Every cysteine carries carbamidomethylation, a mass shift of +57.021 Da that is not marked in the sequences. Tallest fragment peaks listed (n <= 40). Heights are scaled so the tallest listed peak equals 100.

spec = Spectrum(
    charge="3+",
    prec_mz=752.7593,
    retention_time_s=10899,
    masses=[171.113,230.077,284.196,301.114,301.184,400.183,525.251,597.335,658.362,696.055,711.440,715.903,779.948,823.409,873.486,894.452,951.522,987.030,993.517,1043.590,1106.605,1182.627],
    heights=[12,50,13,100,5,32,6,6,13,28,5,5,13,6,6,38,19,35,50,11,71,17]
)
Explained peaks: 987.03 = y18^2+, 696.06 = y19^3+, 951.52 = y17^2+, 1182.63 = b12, 284.20 = b3, 658.36 = y18^3+, 779.95 = y14^2+, 171.11 = b2, 1043.59 = y19^2+, 715.90 = y13^2+, 301.18 = y3
Candidates: {"GILADEVKAGDIVIIRYEGPK": 0.90}
PTMs: none; Chemical formula: C102H170N26O31; Intensity explained: 32%; Backbone bonds with an ion: 7 of 20; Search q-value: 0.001; Stretches of unproven order: G1-I2, D5-V7, A9-I12, V13-E18, G19-K21
Probable co-eluting peptide: DNAVIVANALCFAK [z=2] - 230.08 = b2, 301.11 = b3, 400.18 = b4, 525.25 = y4, 823.41 = y7, 894.45 = y8, 993.52 = y9, 1106.61 = y10

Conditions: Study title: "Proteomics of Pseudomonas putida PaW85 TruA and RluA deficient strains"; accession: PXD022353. Taxon: Pseudomonas putida KT2440. Recorded for this sample: strain: PaW85 (KT2440 isogenic); material: whole cells; genotype: wild type; medium: M9 glucose + casamino acids; time: mid-log phase. The protein sample was treated with trypsin for digestion. Spectrometer: LTQ Orbitrap XL.